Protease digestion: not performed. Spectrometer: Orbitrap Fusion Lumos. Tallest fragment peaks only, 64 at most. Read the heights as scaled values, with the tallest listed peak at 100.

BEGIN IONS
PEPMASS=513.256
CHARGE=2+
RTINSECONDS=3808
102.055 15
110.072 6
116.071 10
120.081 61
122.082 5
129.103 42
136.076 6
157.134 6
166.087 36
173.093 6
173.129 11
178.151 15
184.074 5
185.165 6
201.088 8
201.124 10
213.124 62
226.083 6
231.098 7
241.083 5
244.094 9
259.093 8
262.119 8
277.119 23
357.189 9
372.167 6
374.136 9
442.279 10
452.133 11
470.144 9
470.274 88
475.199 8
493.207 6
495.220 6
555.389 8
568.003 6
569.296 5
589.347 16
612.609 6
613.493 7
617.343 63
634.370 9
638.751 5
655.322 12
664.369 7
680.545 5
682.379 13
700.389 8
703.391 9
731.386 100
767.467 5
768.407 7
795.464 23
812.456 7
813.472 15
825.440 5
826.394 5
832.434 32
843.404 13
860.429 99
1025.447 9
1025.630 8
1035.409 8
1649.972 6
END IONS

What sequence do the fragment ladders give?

For the precursor at m/z 513.256 in charge state 2+, the neutral mass is 1024.497 Da.

b ladder, read from the N-terminal end, beginning with a proton (1.007):
b ion 357.189: +356.182 = a stretch that the mass alone does not identify
b ion 470.274: +113.085 = L/I
b ion 617.343: +147.069 = F
b ion 731.386: +114.043 = N
b ion 860.429: +129.043 = E
What remains between the final b ion and the whole peptide (MH+, less water)? 147.07 = F

The steps fix [356.182]LFNEF, where a mass stands for residues that they leave open. Leu and Ile weigh the same, so both are written L.

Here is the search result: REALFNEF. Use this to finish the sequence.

356.182: REA, 356.181 by calculation
Calculated mass 1024.498 Da; observed 1024.497 Da.

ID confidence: very strong, 99%
Fragment matches: y1 = 166.087, b3 = 357.189, b4 = 470.274, b5 = 617.343, b6 = 731.386, b7 = 860.429, y2-H2O = 277.119, b7-NH3 = 843.404, a4 = 442.279, a5 = 589.347, a6 = 703.391, a7 = 832.434, int EA-CO = 173.093, int EA = 201.088, int NE-H2O = 226.083, int NE = 244.094, int FN = 262.119, imm(E) = 102.055, imm(F) = 120.081